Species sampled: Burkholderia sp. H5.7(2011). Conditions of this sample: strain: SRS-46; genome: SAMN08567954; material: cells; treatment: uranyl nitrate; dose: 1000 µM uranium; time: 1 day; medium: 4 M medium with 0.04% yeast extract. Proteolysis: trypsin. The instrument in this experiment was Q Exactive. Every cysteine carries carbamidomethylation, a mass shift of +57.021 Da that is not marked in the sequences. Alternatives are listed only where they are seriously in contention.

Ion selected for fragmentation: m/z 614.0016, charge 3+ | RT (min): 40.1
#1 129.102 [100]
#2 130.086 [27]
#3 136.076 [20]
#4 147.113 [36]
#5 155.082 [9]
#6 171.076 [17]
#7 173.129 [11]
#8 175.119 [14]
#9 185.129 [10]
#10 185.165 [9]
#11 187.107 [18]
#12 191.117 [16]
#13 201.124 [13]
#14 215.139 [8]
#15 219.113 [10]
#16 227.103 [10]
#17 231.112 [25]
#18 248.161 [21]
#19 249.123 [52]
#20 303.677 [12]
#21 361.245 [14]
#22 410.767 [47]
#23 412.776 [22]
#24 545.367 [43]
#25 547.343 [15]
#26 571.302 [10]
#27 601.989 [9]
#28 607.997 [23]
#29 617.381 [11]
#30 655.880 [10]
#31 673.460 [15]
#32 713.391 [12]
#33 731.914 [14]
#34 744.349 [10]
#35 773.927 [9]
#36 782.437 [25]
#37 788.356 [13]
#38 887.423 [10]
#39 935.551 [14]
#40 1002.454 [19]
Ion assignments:
* 147.113 = y1 +K
* 248.161 = y2 +T
* 361.245 = y3 +L
* 545.367 = y5 +AI
* 673.460 = y6 +K
* 410.767 = y7^2 +F
* 935.551 = y8 +D
* 617.381 = y11^2 +KAV
* 731.914 = y13^2 +ND
* 782.437 = y14^2 +T
* 129.102 = y1-H2O
* 130.086 = y1-NH3
* 773.927 = y14-NH3^2
* 788.356 = b7-H2O
* 887.423 = b8-H2O
* 1002.454 = b9-H2O
* 249.123 = a2
* 607.997 = p-H2O^3
* 185.129 = int AI
* 215.139 = int LT
Best candidate: EFTNDKAVDFKAILTK, very strong
Monoisotopic mass: 1838.9778 Da; Matched intensity: 65%; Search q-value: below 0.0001; Precursor neutral mass: 1838.983 Da